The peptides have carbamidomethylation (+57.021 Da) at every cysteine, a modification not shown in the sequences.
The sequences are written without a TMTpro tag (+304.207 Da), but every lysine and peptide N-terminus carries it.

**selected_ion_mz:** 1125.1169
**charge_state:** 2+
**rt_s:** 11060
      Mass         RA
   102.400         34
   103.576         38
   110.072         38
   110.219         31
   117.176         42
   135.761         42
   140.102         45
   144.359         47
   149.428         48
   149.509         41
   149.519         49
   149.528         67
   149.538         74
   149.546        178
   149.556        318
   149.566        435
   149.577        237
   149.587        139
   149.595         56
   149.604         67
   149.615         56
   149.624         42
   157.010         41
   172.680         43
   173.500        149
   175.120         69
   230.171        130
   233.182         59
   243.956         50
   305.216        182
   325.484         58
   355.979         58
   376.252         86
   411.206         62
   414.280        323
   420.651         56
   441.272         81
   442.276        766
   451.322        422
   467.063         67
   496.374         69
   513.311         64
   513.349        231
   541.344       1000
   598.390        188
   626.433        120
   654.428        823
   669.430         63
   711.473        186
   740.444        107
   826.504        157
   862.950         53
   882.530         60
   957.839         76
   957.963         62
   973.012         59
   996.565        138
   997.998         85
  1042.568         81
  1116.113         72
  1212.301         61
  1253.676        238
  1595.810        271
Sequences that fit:
  HVIPMNPNTDDLFK	secure
Elemental formula: C89[13C]14H163N21[15N]4O28S
Calculated monoisotopic mass: 2248.2171 Da
Mass error: +0.9 ppm
Explained intensity: 58%
Bond coverage: 10 of 13
Source protein: Plastin-3 (Pls3, Q99K51)
Organism: Mus musculus
Measured neutral mass: 2248.219 Da
Peak annotations: 451.322 [y1] | 598.390 [y2] | 711.473 [y3] | 826.504 [y4] | 1042.568 [y6] | 1253.676 [y8] | 1595.810 [y11] | 442.276 [b1] | 541.344 [b2] | 654.428 [b3] | 882.530 [b5] | 996.565 [b6] | 414.280 [a1] | 513.349 [a2] | 626.433 [a3] | 1116.113 [precursor-H2O^2] | 110.072 [imm(H)] | 305.216 [whole tag]

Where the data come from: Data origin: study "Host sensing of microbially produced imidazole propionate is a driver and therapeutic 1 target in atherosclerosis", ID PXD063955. The sample derives from Mus musculus. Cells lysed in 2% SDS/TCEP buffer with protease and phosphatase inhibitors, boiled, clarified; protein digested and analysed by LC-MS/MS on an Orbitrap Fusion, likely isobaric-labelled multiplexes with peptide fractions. The protein sample was treated with trypsin for digestion. MS instrument: Orbitrap Fusion | fragmentation: HCD.